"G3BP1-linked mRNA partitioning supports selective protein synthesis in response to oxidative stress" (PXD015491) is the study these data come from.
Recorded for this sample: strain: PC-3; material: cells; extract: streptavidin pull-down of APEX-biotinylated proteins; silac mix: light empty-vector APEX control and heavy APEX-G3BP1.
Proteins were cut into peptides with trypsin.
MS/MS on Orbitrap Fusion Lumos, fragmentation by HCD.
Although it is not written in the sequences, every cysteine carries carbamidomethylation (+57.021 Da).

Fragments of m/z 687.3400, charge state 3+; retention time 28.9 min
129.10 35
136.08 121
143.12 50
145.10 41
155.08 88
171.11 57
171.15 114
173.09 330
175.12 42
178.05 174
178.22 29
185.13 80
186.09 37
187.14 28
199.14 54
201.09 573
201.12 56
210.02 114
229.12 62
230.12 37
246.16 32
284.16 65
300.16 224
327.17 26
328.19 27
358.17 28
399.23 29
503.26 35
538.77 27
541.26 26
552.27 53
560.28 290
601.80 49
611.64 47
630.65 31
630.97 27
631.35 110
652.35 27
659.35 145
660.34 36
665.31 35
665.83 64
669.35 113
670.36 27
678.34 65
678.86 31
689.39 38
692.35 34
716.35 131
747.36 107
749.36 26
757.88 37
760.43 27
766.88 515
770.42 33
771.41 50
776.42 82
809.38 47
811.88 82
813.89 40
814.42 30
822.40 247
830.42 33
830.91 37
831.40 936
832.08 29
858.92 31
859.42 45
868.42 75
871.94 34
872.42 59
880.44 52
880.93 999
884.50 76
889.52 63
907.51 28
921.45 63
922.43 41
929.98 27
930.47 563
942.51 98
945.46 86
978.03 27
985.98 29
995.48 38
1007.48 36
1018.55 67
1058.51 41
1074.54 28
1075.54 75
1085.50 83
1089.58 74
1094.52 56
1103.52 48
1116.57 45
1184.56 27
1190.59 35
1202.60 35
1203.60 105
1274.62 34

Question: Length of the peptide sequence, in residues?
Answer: Length: 17 residues.

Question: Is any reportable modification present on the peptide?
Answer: Yes. Present: a heavy SILAC label on R16 and a heavy SILAC label on R17.

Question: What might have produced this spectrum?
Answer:
* AEVVETTQVYTEEETR[+10.0083]R[+10.0083]: almost certain, 99%

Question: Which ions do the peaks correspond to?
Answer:
  136.08 Y immonium
  171.15 int VV-CO
  173.09 a2
  185.13 y1
  199.14 int VV
  201.09 b2
  201.12 int EV-CO
  229.12 int EV
  230.12 int TQ
  300.16 b3
  328.19 int EVV
  399.23 b4
  552.27 y8++
  601.80 y9++
  665.83 y10++
  692.35 y5-H2O
  716.35 y11++
  757.88 y12-H2O++
  766.88 y12++
  822.40 y6-NH3
  831.40 y13++
  871.94 y14-H2O++
  872.42 y14-NH3++
  880.93 y14++
  921.45 y15-H2O++
  922.43 y7-H2O
  930.47 y15++
  985.98 y16-H2O++
  1085.50 y8-H2O
  1103.52 y8
  1184.56 y9-H2O
  1202.60 y9
  1203.60 b11-H2O

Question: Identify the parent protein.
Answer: Plectin (PLEC, Q15149), residues 3686 to 3702.

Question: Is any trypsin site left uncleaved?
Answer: Missed cleavages: none.

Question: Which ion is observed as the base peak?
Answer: Ion y14++ is the peak at m/z 880.93: the last 14 residues (VETTQVYTEEETRR), charge 2+.

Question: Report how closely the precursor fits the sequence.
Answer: Theory gives m/z 687.3397; the error is then +0.4 ppm.